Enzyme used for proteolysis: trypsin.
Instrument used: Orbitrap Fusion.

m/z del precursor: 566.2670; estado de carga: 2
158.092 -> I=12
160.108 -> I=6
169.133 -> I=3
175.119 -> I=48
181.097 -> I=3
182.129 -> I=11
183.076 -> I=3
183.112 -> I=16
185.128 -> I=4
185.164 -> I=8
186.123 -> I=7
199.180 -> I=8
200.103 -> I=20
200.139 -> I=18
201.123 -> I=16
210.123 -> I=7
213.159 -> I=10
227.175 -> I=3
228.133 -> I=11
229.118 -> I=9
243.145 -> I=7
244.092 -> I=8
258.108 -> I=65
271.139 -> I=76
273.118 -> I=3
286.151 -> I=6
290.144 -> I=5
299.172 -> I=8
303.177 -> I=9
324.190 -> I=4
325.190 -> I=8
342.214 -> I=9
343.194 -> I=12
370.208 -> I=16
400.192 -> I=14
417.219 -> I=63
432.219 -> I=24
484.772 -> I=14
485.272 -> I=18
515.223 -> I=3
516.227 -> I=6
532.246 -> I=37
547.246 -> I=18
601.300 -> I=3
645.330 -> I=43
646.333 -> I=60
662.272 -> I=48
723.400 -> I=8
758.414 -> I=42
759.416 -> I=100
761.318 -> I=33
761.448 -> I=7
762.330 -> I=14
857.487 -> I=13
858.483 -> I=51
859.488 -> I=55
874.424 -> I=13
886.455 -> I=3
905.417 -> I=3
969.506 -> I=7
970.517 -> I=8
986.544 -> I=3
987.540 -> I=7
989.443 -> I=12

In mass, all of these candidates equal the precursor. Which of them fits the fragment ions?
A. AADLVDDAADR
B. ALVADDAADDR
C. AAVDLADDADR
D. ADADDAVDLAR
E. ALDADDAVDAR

AADLVDDAADR, choice A. Matched ions (b and y): 8 for A, 5 for B, 4 for C, 3 for D and 2 for E.

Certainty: 0.99
Peaks accounted for: y1-NH3 at 158.092 | y1 at 175.119 | b3 at 258.108 | y2-NH3 at 273.118 | y2 at 290.144 | y4 at 432.219 | y5 at 547.246 | y6 at 662.272 | y8 at 874.424 | y9 at 989.443